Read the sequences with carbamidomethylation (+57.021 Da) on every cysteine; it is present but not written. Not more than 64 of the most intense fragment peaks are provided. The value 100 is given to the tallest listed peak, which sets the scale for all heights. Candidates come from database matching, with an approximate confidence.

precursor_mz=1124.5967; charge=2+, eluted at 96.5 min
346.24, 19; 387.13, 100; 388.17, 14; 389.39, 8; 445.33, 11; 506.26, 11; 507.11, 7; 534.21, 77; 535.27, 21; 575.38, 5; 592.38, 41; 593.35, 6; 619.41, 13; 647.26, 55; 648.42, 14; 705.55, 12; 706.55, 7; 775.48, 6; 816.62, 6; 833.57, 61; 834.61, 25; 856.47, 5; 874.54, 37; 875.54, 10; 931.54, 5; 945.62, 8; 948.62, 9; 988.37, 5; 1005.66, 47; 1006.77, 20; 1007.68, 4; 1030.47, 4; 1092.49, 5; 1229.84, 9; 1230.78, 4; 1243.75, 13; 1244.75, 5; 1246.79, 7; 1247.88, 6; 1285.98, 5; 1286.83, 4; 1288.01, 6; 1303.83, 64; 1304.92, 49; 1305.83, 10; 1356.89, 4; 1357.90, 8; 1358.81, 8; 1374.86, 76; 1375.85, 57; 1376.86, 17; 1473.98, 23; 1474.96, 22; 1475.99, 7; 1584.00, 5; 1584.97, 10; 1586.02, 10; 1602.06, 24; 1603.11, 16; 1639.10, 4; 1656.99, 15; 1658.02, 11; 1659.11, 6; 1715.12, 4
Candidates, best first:
* [-17.0265]-QFQFIQVAGQLGDKIFVGNR	confident
Molecular formula: C104H158N28O28
Calculated monoisotopic mass: 2247.1800 Da
Mass error: -0.5 ppm
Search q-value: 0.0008
Stretches of unproven order: Q1-Q3, Q10-L11, G18-R20
Fragment matches: 387.13 [b3] | 534.21 [b4] | 1374.86 [y13] | 1303.83 [y12] | 833.57 [y7] | 1375.85 [y13 iso1] | 647.26 [b5] | 1304.92 [y12 iso1] | 1005.66 [y9] | 592.38 [y5] | 874.54 [b7] | 834.61 [y7 iso1] | 1602.06 [y15] | 1473.98 [y14] | 1474.96 [y14 iso1] | 535.27 [b4 iso1] | 1006.77 [y9 iso1] | 346.24 [y3] | 1603.11 [y15 iso1] | 1656.99 [b15] | 388.17 [b3 iso1] | 648.42 [b5 iso1] | 1243.75 [b11] | 619.41 [a5] | 705.55 [y6] | 445.33 [y4] | 506.26 [a4] | 1658.02 [b15 iso1] | 1586.02 [y15-NH3 iso1] | 875.54 [b7 iso1] | 1584.97 [y15-NH3] | 948.62 [y8] | 1229.84 [y11-NH3] | 945.62 [b8] | 1357.90 [y13-NH3] | 1246.79 [y11] | 706.55 [y6 iso1] | 593.35 [y5 iso1] | 1247.88 [y11 iso1] | 816.62 [y7-NH3] | 775.48 [b6] | 856.47 [b7-H2O] | 1244.75 [b11 iso1] | 575.38 [y5-NH3] | 1584.00 [y15-H2O] | 1356.89 [y13-H2O] | 1715.12 [y16] | 1230.78 [y11-NH3 iso1] | 1639.10 [b15-H2O]

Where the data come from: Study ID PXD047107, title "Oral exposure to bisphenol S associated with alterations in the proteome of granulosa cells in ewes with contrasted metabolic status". Source organism: Ovis aries. Sample conditions: strain: Ile-de-France; material: granulosa cells from preovulatory follicles; fraction: gel band 2. Enzymatic digestion was performed using trypsin. The data come from LTQ Orbitrap Velos. Fragment tolerance: 0.5 m/z.